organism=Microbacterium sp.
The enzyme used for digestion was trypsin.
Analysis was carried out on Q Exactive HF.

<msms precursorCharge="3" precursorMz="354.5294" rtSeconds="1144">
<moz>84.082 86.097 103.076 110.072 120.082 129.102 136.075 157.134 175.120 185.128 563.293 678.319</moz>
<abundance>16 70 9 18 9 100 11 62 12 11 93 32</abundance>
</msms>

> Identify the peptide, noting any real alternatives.
ALAKDPYQR (confidence 0.99)

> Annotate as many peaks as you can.
Imm-K-NH3	84.082
Imm-L/I	86.097
Imm-Y	136.075
a2	157.134
y1	175.120
b2	185.128
y4	563.293
y5	678.319

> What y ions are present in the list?
y1, y4 and y5.

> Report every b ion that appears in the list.
b2.

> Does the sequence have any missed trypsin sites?
After K4; 1 in total.

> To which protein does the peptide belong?
non-specific serine/threonine protein kinase (MLI01_01260, A0A4Y4B0H0, Microbacterium maritypicum), residues 257 to 265; number of other genes with the same peptide: 1.